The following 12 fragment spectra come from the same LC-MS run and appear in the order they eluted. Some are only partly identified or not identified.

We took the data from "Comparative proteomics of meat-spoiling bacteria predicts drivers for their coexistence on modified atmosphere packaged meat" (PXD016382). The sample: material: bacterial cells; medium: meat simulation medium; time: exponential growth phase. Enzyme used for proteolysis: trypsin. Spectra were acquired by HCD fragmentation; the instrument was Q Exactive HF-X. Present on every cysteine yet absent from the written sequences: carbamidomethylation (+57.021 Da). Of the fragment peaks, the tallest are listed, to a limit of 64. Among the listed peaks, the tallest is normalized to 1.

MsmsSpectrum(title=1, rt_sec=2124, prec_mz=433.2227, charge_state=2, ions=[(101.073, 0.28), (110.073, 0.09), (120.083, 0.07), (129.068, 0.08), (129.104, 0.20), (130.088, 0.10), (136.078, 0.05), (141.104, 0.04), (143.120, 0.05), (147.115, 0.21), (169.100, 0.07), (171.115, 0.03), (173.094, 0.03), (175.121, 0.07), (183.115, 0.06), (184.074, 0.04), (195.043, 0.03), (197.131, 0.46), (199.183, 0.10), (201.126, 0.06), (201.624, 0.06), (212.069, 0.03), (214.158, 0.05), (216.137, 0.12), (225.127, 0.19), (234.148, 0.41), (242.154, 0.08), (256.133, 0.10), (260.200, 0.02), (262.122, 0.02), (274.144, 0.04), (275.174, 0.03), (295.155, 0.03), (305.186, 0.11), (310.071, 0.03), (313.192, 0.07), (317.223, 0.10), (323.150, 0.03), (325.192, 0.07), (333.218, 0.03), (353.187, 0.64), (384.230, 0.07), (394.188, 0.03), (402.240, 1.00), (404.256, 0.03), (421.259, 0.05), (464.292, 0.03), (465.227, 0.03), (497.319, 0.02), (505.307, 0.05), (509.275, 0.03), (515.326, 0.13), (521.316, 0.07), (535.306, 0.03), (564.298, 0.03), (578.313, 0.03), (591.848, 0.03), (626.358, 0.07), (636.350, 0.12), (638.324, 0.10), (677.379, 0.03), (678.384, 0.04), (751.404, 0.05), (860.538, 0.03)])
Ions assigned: 147.115 = y1 | 260.200 = y2 | 317.223 = y3 | 464.292 = y4 | 521.316 = y5 | 636.350 = y6 | 129.104 = y1-H2O | 130.088 = y1-NH3 | 212.069 = b2-NH3 | 120.083 = Imm-F
Best match: NNDGFGLK picked at isotope +1, 90%

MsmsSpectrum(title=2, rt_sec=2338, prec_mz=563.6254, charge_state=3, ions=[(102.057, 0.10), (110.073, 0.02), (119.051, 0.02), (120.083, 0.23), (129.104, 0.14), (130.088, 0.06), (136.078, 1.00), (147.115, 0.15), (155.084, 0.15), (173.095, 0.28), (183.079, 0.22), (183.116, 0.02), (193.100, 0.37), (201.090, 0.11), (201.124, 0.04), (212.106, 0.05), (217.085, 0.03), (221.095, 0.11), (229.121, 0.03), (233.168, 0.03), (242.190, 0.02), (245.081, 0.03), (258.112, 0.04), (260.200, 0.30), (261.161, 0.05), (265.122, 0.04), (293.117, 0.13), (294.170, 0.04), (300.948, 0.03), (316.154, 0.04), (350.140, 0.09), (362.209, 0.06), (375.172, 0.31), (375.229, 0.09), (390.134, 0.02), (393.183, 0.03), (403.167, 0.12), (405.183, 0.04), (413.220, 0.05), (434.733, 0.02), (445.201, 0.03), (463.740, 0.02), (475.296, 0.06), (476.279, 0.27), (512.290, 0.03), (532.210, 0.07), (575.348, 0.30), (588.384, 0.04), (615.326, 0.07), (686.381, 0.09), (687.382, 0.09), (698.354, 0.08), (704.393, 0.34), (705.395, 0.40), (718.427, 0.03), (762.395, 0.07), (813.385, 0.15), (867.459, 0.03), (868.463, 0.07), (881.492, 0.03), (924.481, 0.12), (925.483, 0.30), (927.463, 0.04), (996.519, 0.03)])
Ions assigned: 147.115 = y1 | 413.220 = y3 | 512.290 = y4 | 698.354 = y6 | 813.385 = y7 | 463.740 = y8^2 | 405.183 = b3 | 615.326 = b5 | 762.395 = b6 | 129.104 = y1-H2O | 130.088 = y1-NH3 | 102.057 = Imm-E | 110.073 = Imm-H | 120.083 = Imm-F
Best match: M(ox)KEPIFLDGEVHEK picked at isotope +1, 90%

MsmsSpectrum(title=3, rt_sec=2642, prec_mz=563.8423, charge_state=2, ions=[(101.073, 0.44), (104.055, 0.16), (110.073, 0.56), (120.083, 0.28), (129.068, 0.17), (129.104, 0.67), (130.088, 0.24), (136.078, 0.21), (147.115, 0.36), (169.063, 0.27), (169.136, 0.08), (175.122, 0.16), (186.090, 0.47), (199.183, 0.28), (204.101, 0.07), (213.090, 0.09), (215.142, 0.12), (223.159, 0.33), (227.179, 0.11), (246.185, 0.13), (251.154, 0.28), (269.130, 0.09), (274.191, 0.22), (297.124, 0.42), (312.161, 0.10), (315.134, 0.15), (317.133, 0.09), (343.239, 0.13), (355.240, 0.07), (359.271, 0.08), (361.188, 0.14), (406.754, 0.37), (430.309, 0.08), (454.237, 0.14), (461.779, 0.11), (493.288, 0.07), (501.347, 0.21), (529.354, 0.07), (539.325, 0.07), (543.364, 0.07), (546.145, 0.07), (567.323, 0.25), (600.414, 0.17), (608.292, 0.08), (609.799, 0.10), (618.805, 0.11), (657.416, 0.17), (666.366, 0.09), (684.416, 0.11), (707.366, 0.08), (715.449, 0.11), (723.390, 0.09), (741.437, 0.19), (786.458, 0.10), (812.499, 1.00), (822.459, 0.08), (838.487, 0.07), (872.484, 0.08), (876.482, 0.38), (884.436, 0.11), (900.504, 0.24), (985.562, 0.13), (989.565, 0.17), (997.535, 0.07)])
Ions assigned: 175.122 = y1 | 529.354 = y5 | 657.416 = y7 | 786.458 = y8 | 900.504 = y9 | 227.179 = b2 | 199.183 = a2
Best match: LLNEGALVAAR, 80%

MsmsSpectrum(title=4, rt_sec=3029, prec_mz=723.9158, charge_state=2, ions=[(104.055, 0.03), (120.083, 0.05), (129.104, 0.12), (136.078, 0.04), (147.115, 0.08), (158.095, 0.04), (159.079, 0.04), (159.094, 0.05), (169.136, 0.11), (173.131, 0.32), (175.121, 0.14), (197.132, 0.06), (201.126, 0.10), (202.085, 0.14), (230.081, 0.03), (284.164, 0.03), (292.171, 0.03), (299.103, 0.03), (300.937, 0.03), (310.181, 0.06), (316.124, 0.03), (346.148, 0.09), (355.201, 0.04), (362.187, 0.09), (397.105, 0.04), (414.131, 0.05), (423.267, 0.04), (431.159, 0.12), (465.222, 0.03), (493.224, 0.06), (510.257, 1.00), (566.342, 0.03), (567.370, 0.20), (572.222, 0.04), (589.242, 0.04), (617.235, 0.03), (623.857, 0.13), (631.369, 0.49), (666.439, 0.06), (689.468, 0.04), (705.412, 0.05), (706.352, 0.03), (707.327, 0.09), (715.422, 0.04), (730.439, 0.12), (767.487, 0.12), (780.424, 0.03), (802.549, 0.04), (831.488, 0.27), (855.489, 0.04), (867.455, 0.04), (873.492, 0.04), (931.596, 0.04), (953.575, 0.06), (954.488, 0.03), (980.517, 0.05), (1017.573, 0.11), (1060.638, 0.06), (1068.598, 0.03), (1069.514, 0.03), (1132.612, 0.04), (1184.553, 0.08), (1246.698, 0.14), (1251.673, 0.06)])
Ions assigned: 147.115 = y1 | 689.468 = y6 | 802.549 = y7 | 931.596 = y8 | 1060.638 = y9 | 566.342 = y10^2 | 1246.698 = y11 | 623.857 = y11^2 | 201.126 = b2 | 129.104 = y1-H2O | 173.131 = a2
Best match: SIN(deam)AEEISTIIKK, 90%

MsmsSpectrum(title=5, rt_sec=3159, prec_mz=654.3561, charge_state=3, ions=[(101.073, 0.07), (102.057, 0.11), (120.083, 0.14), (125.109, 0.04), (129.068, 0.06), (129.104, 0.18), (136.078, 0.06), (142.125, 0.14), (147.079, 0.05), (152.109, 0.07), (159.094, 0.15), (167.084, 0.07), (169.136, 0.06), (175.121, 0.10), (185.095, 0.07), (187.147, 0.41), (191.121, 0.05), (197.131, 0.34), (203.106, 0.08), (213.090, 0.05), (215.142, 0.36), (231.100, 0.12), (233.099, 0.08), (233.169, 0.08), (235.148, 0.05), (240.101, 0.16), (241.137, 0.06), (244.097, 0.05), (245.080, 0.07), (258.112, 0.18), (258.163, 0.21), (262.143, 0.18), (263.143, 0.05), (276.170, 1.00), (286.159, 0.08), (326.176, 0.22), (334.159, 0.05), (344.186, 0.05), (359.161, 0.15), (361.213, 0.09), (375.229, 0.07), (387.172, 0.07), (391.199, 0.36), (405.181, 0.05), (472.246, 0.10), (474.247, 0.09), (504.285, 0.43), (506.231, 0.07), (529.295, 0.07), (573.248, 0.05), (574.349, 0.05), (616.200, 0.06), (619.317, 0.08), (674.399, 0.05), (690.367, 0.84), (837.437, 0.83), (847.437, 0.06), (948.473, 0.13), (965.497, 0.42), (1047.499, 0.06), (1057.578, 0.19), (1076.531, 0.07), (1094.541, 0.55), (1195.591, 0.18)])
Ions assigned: none
Best match: unidentified

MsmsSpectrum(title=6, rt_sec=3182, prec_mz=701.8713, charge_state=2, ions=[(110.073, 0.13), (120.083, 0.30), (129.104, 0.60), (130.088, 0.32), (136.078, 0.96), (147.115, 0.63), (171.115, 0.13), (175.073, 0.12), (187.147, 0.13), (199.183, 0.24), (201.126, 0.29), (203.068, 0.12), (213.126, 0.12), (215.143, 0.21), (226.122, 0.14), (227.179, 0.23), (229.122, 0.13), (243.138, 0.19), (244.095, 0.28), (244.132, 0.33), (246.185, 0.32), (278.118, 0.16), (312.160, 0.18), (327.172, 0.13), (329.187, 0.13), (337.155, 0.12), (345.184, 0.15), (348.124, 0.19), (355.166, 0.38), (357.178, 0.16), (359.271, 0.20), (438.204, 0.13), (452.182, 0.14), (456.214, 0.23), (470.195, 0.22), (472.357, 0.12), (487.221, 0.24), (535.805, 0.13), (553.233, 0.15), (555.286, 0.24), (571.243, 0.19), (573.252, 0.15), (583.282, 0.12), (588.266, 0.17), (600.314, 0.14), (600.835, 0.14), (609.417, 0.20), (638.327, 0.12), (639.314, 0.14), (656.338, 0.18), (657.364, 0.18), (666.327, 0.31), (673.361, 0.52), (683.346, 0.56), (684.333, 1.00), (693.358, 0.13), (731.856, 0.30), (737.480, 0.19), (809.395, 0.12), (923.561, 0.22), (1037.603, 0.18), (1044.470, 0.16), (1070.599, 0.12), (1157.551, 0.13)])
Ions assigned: 147.115 = y1 | 246.185 = y2 | 359.271 = y3 | 472.357 = y4 | 609.417 = y5 | 737.480 = y6 | 923.561 = y7 | 1037.603 = y8 | 600.835 = y9^2 | 203.068 = b2 | 1044.470 = b8 | 1157.551 = b9 | 129.104 = y1-H2O | 130.088 = y1-NH3 | 348.124 = b3-H2O | 175.073 = a2 | 693.358 = precursor-NH3^2 | 110.073 = Imm-H | 136.078 = Imm-Y
Best match: DSYNWQHLLVK, 99%

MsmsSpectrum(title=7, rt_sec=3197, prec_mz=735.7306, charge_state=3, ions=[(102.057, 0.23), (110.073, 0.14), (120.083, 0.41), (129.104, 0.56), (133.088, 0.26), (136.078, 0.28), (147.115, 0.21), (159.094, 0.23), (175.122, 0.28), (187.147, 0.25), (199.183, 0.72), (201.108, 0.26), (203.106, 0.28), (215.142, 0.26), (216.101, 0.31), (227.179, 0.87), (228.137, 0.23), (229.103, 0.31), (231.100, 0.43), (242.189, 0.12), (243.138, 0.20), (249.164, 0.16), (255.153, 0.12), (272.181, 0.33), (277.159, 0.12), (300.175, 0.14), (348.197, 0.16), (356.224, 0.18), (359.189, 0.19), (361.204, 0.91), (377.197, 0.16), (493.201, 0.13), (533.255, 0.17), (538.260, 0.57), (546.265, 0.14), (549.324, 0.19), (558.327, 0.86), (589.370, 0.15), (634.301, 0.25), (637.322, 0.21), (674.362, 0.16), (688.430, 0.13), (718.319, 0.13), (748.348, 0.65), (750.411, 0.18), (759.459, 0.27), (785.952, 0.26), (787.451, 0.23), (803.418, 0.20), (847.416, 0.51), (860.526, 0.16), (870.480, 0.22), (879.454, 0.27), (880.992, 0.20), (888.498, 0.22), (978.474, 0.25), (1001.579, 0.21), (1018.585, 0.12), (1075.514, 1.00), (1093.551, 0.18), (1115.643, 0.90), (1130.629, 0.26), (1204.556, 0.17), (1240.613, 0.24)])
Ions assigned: 175.122 = y1 | 361.204 = y2 | 533.255 = y4 | 634.301 = y5 | 748.348 = y6 | 242.189 = b2 | 879.454 = y15-H2O^2 | 102.057 = Imm-E | 159.094 = Imm-W
Best match: LKEGMVITIEPMINTGDWR picked at isotope +2, 75%

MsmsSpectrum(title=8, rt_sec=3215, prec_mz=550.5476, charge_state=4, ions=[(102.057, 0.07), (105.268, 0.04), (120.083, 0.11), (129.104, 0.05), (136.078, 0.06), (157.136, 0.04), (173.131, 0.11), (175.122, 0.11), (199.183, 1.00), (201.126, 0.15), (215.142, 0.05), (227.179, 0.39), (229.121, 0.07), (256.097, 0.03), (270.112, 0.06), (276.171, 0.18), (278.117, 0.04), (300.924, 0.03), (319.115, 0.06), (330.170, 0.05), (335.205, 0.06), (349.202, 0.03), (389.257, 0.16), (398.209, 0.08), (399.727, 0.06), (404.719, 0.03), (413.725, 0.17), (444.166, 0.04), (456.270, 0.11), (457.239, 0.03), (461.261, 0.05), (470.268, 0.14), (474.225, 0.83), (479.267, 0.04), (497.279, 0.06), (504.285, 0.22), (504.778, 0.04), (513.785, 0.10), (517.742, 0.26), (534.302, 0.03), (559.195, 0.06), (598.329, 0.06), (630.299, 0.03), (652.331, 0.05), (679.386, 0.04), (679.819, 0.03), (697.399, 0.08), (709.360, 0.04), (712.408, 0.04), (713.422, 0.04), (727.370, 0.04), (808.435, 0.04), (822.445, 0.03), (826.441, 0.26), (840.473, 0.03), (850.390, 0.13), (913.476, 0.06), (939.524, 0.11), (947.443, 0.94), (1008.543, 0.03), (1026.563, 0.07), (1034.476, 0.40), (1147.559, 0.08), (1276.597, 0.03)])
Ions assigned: 598.329 = y5 | 826.441 = y7 | 413.725 = y7^2 | 939.524 = y8 | 470.268 = y8^2 | 808.435 = y7-H2O | 404.719 = y7-H2O^2 | 461.261 = y8-H2O^2
Best match: VKAVCGSSNN(deam)QLLDIEKHGK picked at isotope +1, 20%; else VKAVCGSSNNQLLDIEKHGK picked at isotope +2, 20%; else VKAVCGSSN(deam)NQLLDIEKHGK picked at isotope +1, 15%
Either deamidation, or the instrument picked a heavier isotope.

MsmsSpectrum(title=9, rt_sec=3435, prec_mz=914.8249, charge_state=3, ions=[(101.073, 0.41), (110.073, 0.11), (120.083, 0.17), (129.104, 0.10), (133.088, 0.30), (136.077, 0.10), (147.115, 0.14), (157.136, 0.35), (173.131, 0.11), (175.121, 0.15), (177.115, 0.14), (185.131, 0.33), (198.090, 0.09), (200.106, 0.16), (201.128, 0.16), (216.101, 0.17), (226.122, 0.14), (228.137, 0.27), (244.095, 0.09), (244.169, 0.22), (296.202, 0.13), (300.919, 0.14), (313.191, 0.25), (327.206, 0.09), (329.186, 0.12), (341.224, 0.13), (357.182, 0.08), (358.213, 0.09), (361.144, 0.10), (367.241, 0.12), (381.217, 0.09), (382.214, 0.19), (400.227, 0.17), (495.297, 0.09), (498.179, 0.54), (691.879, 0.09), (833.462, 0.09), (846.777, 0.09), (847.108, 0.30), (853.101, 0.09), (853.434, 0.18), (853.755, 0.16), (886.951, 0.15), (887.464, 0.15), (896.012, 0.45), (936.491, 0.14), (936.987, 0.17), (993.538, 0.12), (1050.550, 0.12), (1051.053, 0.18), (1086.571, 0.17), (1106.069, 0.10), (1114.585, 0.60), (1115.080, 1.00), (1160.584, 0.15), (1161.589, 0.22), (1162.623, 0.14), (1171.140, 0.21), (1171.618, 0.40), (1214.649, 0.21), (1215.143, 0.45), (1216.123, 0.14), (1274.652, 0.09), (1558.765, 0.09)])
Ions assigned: 147.115 = y1 | 381.217 = y3 | 833.462 = y7 | 1162.623 = y10 | 1558.765 = y14 | 886.951 = y16^2 | 936.491 = y17^2 | 1050.550 = y19^2 | 1114.585 = y21^2 | 1214.649 = y23^2 | 185.131 = b2 | 313.191 = b3 | 400.227 = b4 | 129.104 = y1-H2O | 201.128 = y2-NH3 | 1106.069 = y21-NH3^2 | 382.214 = b4-H2O | 495.297 = b5-H2O | 1171.618 = b23-H2O^2 | 157.136 = a2 | 244.095 = internal-GAD | 329.186 = internal-QSL | 357.182 = internal-LGAD | 101.073 = Imm-Q | 110.073 = Imm-H | 136.077 = Imm-Y | 936.987 = y17^2+i | 1051.053 = y19^2+i | 1115.080 = y21^2+i | 1215.143 = y23^2+i
Best match: LAQSLGADIVTLSGHDTLDTLTHYAK picked at isotope +2, 90%

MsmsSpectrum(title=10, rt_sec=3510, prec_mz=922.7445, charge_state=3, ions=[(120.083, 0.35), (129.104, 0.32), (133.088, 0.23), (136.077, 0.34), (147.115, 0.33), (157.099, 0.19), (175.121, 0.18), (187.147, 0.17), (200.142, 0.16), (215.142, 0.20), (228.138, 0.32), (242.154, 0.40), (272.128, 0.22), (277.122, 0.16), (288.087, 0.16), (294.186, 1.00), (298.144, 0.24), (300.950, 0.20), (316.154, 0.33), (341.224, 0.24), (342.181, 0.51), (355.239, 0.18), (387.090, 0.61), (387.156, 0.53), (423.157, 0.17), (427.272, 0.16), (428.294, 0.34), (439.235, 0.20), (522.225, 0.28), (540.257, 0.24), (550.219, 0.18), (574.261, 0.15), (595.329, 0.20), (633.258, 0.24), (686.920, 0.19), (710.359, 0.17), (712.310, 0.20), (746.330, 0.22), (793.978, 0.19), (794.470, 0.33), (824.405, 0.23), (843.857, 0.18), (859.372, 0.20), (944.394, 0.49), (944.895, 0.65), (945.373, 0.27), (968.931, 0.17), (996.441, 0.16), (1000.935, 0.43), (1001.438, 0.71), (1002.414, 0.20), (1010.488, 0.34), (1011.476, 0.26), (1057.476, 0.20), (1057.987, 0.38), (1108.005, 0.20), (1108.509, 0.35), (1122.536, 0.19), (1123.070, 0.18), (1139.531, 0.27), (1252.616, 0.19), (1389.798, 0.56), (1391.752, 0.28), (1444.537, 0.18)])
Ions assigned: 147.115 = y1 | 294.186 = y2 | 540.257 = y4 | 712.310 = y6 | 859.372 = y7 | 996.441 = y8 | 944.394 = y16^2 | 1000.935 = y17^2 | 1057.476 = y18^2 | 1108.005 = y19^2 | 157.099 = b2 | 272.128 = b3 | 387.156 = b4 | 550.219 = b5 | 968.931 = y17-CH4SO^2 | 633.258 = b6-H2O | 129.104 = a2 | 522.225 = a5 | 288.087 = internal-GDD | 298.144 = internal-LSD-H2O | 316.154 = internal-LSD | 120.083 = Imm-F | 136.077 = Imm-Y | 944.895 = y16^2+i | 1001.438 = y17^2+i | 1057.987 = y18^2+i | 1108.509 = y19^2+i
Best match: VGDDYTILSDIQGM(ox)EDHFGDMDFK picked at isotope +2, 99%

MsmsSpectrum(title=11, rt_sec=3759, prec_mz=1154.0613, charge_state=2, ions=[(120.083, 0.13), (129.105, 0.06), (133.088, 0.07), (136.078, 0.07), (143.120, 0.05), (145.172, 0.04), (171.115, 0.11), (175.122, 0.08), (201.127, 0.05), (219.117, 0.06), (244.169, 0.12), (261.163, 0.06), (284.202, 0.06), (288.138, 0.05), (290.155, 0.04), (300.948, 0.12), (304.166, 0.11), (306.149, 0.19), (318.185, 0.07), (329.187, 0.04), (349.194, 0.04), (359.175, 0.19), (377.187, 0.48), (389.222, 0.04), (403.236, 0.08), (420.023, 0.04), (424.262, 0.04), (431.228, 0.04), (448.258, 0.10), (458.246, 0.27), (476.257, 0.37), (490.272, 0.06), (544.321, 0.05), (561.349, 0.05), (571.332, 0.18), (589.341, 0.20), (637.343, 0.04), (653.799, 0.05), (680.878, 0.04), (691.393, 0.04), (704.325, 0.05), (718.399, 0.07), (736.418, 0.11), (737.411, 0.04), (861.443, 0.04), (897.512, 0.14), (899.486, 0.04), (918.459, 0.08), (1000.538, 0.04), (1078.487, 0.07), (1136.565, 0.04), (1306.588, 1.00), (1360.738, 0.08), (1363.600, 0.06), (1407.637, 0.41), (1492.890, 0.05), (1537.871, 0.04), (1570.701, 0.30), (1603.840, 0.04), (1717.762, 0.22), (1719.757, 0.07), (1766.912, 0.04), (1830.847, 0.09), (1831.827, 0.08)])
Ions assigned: 175.122 = y1 | 304.166 = y2 | 403.236 = y3 | 861.443 = y7 | 918.459 = y8 | 1078.487 = y9 | 1306.588 = y11 | 653.799 = y11^2 | 1407.637 = y12 | 704.325 = y12^2 | 1570.701 = y13 | 1717.762 = y14 | 1830.847 = y15 | 306.149 = b3 | 377.187 = b4 | 476.257 = b5 | 589.341 = b6 | 736.418 = b7 | 899.486 = b8 | 1000.538 = b9 | 288.138 = b3-H2O | 359.175 = b4-H2O | 458.246 = b5-H2O | 571.332 = b6-H2O | 718.399 = b7-H2O | 349.194 = a4 | 448.258 = a5 | 561.349 = a6 | 143.120 = internal-AV-CO | 171.115 = internal-AV | 219.117 = internal-AF | 261.163 = internal-LF | 284.202 = internal-AVL | 290.155 = internal-AFA | 318.185 = internal-FAV | 389.222 = internal-AFAV | 120.083 = Imm-F | 136.078 = Imm-Y
Best match: SAFAVLFYTPMCGGCQLVER picked at isotope +1, 99%

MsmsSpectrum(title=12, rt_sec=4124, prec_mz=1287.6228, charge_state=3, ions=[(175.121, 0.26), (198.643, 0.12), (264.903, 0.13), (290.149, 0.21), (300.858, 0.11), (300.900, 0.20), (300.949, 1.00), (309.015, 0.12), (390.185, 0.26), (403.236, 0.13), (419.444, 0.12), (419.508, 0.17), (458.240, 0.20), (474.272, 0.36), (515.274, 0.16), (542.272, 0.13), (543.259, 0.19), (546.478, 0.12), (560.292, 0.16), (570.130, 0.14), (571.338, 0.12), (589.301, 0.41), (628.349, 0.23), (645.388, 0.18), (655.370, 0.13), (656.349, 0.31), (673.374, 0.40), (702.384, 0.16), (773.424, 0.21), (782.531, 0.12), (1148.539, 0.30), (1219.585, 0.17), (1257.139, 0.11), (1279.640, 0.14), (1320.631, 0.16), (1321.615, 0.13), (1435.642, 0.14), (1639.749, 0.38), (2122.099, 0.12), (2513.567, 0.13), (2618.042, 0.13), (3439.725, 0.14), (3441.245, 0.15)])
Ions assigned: 175.121 = y1 | 290.149 = y2 | 403.236 = y3 | 474.272 = y4 | 589.301 = y5 | 702.384 = y6 | 773.424 = y7 | 1148.539 = y10 | 1219.585 = y11 | 1320.631 = y12 | 1639.749 = y15 | 390.185 = b4 | 560.292 = b6 | 673.374 = b7 | 542.272 = b6-H2O | 543.259 = b6-NH3 | 655.370 = b7-H2O | 656.349 = b7-NH3
Best match: GFNAIGLPGTIDN(deam)DISGTDFTIGFDTACNTALDAIDR picked at isotope +1, 70%; else GFNAIGLPGTIDNDISGTDFTIGFDTACNTALDAIDR picked at isotope +2, 15%
Either deamidation, or the instrument picked a heavier isotope.